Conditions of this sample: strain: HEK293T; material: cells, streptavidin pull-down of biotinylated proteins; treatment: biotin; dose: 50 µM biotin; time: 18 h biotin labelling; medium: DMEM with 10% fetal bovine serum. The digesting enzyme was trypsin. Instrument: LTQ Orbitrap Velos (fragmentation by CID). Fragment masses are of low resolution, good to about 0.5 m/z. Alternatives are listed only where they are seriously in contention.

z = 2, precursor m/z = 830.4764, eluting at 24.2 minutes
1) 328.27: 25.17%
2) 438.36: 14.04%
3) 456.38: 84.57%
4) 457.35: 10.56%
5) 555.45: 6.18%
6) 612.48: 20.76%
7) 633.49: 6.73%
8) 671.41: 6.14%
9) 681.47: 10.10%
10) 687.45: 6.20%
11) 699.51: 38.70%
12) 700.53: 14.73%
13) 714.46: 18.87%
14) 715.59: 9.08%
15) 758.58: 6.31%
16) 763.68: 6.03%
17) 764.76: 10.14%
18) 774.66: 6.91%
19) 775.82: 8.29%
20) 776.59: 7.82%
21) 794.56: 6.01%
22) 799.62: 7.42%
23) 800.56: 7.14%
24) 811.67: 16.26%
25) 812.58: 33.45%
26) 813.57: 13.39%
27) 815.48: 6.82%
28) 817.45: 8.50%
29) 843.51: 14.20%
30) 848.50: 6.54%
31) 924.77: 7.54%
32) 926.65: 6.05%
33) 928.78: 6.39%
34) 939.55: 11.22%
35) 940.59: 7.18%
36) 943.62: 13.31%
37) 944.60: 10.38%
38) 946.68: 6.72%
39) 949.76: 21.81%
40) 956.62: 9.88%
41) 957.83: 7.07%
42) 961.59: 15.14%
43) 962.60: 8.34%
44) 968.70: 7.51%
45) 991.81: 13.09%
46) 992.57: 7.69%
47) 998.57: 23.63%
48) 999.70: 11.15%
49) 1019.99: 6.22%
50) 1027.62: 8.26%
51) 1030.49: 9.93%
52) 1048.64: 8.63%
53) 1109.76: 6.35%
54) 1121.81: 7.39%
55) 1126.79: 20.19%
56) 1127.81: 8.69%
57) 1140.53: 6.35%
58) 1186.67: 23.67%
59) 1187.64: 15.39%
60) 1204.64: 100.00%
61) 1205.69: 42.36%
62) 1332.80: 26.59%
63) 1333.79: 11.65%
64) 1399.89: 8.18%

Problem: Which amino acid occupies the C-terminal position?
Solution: Leucine or isoleucine, i.e. L/I.

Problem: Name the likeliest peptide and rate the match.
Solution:
#1 IFSSVQWLSGVKPVL, 99%

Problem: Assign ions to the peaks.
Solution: 328.27 -> y3 +PVL, 456.38 -> y4 +K, 555.45 -> y5 +V, 612.48 -> y6 +G, 699.51 -> y7 +S, 812.58 -> y8 +L, 998.57 -> y9 +W, 1126.79 -> y10 +Q, 1399.89 -> y13 +SSV, 848.50 -> b7, 961.59 -> b8 +L, 1048.64 -> b9 +S, 1204.64 -> b11 +GV, 1332.80 -> b12 +K, 438.36 -> y4-H2O, 681.47 -> y7-H2O, 794.56 -> y8-H2O, 1109.76 -> y10-NH3, 943.62 -> b8-H2O, 1186.67 -> b11-H2O, 457.35 -> y4 M+1, 700.53 -> y7 M+1, 813.57 -> y8 M+1, 962.60 -> b8 M+1, 999.70 -> y9 M+1, 1127.81 -> y10 M+1, 1205.69 -> b11 M+1, 1333.79 -> b12 M+1

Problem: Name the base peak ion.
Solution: m/z 1204.64, ion b11, the first 11 residues (IFSSVQWLSGV), charge 1+.

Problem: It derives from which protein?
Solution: (E3-independent) E2 ubiquitin-conjugating enzyme (UBE2O, Q9C0C9), residues 272 to 286.